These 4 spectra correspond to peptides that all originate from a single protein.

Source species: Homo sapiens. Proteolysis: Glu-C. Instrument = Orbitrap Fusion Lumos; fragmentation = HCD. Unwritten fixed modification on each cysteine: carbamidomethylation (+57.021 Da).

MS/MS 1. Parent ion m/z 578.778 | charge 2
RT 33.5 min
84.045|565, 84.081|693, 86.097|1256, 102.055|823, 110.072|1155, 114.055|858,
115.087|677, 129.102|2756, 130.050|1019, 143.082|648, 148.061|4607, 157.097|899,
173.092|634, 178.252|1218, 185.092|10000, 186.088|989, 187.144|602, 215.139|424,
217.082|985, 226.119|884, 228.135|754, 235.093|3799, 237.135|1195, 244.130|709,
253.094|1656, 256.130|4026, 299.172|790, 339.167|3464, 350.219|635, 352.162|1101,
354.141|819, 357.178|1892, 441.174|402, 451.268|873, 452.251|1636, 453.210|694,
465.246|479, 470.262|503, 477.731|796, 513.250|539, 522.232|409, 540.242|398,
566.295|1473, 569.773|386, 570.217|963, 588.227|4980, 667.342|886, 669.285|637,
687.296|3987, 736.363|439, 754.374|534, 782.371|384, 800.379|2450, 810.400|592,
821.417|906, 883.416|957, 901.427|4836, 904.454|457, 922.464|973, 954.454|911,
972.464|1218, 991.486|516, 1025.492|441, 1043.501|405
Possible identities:
1) (ac)-AAATIVHDTSE, 0.99
Assignments:
84.045 immonium E-H2O
86.097 immonium L/I
102.055 immonium E
110.072 immonium H
114.055 b1
115.087 int(AA-CO)
130.050 y1-H2O
143.082 int(AA)
148.061 y1
157.097 a2
173.092 int(AT)
185.092 b2
187.144 int(TI-CO)
215.139 int(TI)
217.082 y2-H2O
226.119 int(AAT-H2O)
228.135 a3
235.093 y2
237.135 int(VH)
244.130 int(AAT)
253.094 int(HD)
256.130 b3
339.167 b4-H2O
350.219 int(IVH)
352.162 int(VHD)
354.141 int(HDT)
357.178 b4
441.174 int(HDTS)
451.268 int(TIVH)
452.251 b5-H2O
453.210 int(VHDT)
465.246 int(IVHD)
470.262 b5
477.731 y9-H2O++
513.250 y10-H2O++
569.773 parent-H2O++
570.217 y5-H2O
588.227 y5
669.285 y6-H2O
687.296 y6
782.371 y7-H2O
800.379 y7
821.417 b8
883.416 y8-H2O
901.427 y8
904.454 b9-H2O
922.464 b9
954.454 y9-H2O
972.464 y9
991.486 b10-H2O
1025.492 y10-H2O
1043.501 y10

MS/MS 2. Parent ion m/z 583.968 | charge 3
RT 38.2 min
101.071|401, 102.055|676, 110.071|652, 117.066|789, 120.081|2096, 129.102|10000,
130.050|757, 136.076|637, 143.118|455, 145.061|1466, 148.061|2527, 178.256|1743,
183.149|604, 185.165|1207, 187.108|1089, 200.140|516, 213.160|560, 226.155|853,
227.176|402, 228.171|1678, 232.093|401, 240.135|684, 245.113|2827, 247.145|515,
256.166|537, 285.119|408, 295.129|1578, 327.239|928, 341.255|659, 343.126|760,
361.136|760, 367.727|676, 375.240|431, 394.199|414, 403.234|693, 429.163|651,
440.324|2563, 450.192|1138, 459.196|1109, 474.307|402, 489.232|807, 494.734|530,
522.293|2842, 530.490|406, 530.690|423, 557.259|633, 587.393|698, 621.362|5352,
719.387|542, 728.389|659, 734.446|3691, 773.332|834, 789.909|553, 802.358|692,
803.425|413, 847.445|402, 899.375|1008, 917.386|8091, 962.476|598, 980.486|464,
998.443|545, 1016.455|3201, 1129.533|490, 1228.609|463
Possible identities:
1) SGSEKPSEDVLVKVFE, 0.99
Assignments:
102.055 immonium E
117.066 a2
120.081 immonium F
130.050 y1-H2O
145.061 b2
148.061 y1
185.165 int(VL-CO)
213.160 int(VL)
226.155 int(KP)
228.171 int(VK)
232.093 b3
247.145 int(VF)
295.129 y2
327.239 int(VKV)
341.255 int(LVK)
343.126 b4-H2O
361.136 b4
367.727 y6++
375.240 int(KVF)
394.199 y3
429.163 int(PSED)
440.324 int(VLVK)
450.192 b9-H2O++
459.196 b9++
474.307 int(VKVF)
489.232 b5
522.293 y4
621.362 y5
719.387 b14-H2O++
728.389 b14++
734.446 y6
802.358 b8
803.425 y14++
899.375 b9-H2O
917.386 b9
998.443 b10-H2O
1016.455 b10
1129.533 b11
1228.609 b12

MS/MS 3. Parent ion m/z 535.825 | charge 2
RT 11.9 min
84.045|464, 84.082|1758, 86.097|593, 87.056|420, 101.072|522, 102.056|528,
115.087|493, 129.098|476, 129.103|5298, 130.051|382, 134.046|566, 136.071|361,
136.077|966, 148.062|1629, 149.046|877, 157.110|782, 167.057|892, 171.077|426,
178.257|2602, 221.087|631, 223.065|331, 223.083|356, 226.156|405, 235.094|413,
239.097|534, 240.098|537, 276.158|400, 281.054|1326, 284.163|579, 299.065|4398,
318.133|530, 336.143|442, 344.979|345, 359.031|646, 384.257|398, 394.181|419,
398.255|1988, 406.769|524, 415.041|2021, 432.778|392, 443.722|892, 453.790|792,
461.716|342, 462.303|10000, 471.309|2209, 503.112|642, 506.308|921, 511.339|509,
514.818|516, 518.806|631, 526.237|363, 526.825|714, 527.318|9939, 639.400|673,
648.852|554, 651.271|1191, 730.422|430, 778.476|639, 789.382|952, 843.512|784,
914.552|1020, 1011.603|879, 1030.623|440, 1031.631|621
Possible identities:
1) RALGLQRKE, 0.99
Assignments:
84.045 immonium E-H2O
84.082 immonium K-NH3
86.097 immonium L/I
101.072 immonium Q
102.056 immonium E
130.051 y1-H2O
148.062 y1
276.158 y2
398.255 b4
453.790 b8-NH3++
462.303 b8++
511.339 b5
526.825 parent-H2O++
527.318 parent-NH3++
639.400 b6
730.422 y6
778.476 b7-NH3
843.512 y7
914.552 y8

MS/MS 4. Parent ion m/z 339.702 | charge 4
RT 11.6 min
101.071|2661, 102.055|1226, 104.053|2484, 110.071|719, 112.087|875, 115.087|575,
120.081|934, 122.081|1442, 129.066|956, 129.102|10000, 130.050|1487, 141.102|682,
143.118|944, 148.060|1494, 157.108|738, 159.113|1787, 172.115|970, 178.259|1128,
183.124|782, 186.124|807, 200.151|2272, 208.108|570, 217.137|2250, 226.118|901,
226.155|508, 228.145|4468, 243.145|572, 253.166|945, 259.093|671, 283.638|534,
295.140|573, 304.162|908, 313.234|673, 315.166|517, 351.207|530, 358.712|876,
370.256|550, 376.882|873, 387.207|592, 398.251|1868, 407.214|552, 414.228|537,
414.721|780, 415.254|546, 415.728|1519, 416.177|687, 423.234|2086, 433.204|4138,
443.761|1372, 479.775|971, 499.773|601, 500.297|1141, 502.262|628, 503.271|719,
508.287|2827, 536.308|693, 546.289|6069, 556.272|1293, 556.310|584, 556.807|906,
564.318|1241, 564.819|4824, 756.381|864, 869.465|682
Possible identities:
1) RALGLQRKERE, 0.99
Assignments:
101.071 immonium Q
102.055 immonium E
112.087 immonium R-NH3
130.050 y1-H2O
148.060 y1
200.151 a2
228.145 b2
304.162 y2
313.234 a3
370.256 a4
398.251 b4
414.228 y6-H2O++
414.721 y6-NH3++
416.177 y3-NH3
423.234 y6++
433.204 y3
479.775 y7++
499.773 y8-NH3++
508.287 y8++
556.310 y9-NH3++

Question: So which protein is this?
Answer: A-kinase anchor protein 17A (AKAP17A, Q02040).

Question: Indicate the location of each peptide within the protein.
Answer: AAATIVHDTSE (2-12), SGSEKPSEDVLVKVFE (164-179), RALGLQRKE (423-431), RALGLQRKERE (423-433).

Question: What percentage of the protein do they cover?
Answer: Of the 695 residues in the protein, the peptides cover 38, or 5%.